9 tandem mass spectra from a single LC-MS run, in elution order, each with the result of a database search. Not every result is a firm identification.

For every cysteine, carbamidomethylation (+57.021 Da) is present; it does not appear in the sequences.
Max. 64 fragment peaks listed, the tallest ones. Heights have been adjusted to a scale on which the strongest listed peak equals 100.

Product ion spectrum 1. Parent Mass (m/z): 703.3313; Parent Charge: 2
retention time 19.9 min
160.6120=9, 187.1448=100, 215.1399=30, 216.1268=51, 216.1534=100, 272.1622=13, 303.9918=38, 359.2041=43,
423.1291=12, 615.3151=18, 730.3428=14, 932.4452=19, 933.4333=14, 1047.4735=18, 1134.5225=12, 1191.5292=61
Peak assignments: y3 359.20, y5 615.32, y6 730.34, y8 932.45, y10 1134.52, y11 1191.53, b2 215.14, b3 272.16, b10 1047.47, a2 187.14
Candidates, best first:
  TLGSDTTDQQPSR, firm, 99%
Explained intensity: 59%

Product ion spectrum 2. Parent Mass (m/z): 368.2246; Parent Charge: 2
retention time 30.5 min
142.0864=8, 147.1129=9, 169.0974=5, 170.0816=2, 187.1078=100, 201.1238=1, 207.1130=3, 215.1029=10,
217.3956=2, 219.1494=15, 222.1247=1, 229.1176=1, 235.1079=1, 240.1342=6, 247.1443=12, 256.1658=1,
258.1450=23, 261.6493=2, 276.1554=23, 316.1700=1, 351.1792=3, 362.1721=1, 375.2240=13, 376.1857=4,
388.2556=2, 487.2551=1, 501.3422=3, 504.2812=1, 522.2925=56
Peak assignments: y1 147.11, y4 388.26, y5 501.34, b2 235.11, a2 207.11
Candidates, best first:
  AYIAAVK, tentative, 60%
  YAIGAIK, speculative, 30%
Different peptides fit this precursor.

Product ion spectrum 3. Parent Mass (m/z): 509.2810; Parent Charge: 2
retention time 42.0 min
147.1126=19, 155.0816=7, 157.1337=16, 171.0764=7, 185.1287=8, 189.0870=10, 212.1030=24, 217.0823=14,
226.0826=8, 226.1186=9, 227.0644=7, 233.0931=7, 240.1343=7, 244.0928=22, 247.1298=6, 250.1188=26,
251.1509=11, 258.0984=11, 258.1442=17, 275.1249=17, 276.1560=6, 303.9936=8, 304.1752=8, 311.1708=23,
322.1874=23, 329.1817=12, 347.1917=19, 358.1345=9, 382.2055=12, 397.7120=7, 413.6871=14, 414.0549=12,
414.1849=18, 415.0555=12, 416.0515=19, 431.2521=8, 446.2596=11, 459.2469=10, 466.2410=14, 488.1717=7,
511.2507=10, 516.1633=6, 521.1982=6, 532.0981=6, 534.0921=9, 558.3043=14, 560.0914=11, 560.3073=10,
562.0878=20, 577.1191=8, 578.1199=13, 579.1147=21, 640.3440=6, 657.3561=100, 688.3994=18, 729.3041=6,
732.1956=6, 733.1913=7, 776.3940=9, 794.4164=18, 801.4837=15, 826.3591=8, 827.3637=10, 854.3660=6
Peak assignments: y1 147.11, y6 688.40, y7 801.48, b2 217.08, y2-NH3 258.14, a2 189.09
Candidates, best first:
  TDLSNIVQK, good, 90%
Explained intensity: 11%

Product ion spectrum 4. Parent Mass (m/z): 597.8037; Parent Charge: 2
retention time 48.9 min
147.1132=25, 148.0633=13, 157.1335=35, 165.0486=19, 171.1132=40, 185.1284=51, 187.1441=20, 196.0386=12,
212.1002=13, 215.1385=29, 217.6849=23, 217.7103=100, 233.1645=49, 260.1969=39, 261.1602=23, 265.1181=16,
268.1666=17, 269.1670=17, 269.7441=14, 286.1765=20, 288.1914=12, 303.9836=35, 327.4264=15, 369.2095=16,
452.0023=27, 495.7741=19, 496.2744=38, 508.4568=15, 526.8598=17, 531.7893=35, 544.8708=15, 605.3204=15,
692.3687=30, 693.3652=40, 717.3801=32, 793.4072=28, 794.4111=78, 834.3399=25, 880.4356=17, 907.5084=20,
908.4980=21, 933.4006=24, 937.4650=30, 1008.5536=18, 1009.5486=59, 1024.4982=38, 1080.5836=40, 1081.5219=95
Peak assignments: y1 147.11, y2 260.20, y6 717.38, y7 880.44, y8 937.47, y9 1024.50, y10 1081.52, b2 171.11
Candidates, best first:
  IGSGYDNIDIK, firm, 99%
Explained intensity: 22%

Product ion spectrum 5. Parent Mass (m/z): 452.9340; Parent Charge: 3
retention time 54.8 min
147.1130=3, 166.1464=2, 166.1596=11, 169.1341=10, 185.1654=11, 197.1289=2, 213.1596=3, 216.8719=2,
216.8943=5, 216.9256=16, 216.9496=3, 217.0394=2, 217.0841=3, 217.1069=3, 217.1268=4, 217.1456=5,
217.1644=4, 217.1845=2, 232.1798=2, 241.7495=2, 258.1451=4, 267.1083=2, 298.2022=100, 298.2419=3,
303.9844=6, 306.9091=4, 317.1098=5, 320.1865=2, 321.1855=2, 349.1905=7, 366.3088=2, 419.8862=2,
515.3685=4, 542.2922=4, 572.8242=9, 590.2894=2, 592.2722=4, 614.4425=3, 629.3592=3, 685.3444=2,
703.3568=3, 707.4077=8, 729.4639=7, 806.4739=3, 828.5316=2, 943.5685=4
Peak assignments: y1 147.11, y4 515.37, y5 614.44, y6 729.46, y7 828.53, y8 943.57, y10++ 572.82, y11++ 629.36, b2 213.16, a2 185.17
Candidates, best first:
  VLSNDVDVVLRK, firm, 99%
Explained intensity: 17%

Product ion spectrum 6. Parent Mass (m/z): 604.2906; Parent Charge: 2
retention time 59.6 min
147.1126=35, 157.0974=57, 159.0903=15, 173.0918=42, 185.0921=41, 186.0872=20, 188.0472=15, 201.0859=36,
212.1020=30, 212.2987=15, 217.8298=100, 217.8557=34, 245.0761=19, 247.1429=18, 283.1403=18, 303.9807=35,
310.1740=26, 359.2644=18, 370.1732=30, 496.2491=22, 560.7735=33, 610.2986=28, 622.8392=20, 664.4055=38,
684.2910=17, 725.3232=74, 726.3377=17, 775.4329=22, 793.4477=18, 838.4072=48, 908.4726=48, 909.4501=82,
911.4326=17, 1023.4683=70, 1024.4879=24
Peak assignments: y1 147.11, y2 310.17, y3 496.25, y4 610.30, y5 725.32, y6 838.41, y7 909.45, y9++ 560.77, b2 185.09, b4 370.17, a2 157.10, NA internal 186.09, PN internal 212.10, PNA internal 283.14, immonium W 159.09
Candidates, best first:
  SPNALDNWYK, firm, 99%
Explained intensity: 47%
Looks chimeric with: EAVDETGFVIK, 2+, precursor 604.31. Ions: b2 201.09, y3 359.26, y6 664.41, y7 793.45, y8 908.47

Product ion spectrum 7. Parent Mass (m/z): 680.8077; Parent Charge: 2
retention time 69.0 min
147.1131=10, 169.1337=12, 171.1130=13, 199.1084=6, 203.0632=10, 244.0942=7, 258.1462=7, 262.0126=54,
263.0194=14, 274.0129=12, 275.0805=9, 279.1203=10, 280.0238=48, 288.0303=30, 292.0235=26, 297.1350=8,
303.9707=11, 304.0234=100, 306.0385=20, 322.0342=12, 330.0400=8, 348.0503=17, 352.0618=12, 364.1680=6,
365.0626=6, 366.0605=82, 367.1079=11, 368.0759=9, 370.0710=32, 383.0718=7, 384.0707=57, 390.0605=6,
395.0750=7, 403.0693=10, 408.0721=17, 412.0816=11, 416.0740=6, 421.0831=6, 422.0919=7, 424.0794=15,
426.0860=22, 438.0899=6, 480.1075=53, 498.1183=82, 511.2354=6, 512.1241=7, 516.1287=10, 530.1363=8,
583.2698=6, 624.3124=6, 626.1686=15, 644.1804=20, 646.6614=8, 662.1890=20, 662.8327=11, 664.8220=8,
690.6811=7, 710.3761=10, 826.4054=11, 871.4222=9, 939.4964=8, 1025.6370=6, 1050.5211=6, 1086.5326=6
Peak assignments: y1 147.11, y3 364.17, y4 511.24, y5 624.31, y7 826.41, y8 939.50, y9 1086.53, b2 275.08
Candidates, best first:
  NCM(ox)LTTLFCGK, good, 90%
Explained intensity: 6%

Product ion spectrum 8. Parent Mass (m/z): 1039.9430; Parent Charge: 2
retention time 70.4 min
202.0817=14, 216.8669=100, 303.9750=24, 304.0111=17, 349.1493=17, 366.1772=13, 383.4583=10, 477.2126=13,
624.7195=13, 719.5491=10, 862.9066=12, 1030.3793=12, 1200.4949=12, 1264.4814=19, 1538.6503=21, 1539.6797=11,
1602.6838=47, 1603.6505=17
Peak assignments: y8 1030.38, y10 1264.48, y13 1602.68, b2 202.08, b3 349.15, b4 477.21
Candidates, best first:
  NSFQPLQSFSEEESM(ox)M(ox)R, good, 90%
Explained intensity: 32%

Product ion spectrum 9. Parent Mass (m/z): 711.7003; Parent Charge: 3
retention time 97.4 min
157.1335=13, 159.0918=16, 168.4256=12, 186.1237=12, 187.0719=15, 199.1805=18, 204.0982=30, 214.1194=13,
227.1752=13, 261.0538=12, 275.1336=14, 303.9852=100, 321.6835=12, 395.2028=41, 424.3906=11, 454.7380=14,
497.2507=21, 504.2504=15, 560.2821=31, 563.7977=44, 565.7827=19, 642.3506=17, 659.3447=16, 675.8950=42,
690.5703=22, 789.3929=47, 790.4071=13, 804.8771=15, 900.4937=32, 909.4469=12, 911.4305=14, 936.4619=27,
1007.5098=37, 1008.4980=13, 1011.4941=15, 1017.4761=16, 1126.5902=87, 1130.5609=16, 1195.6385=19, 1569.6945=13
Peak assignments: y4 560.28, y5 659.34, y8 900.49, y10 1126.59, y10++ 563.80, b7 789.39, b8 936.46, b9 1007.51, y3-H2O 395.20, y18-H2O++ 1008.50, EG internal 187.07
Candidates, best first:
  VPGFIQM(ox)FAPEGALVFHEK, good, 90%
Explained intensity: 41%

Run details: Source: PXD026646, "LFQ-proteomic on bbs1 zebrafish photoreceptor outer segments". Material from Danio rerio was analysed. Conditions of this sample: material: photoreceptor outer segments (retina); genotype: wild type sibling; time: adult, 5 months; extract: sucrose gradient enriched outer segments. Protease used: trypsin. MS2 spectra: HCD, acquired on Q Exactive HF.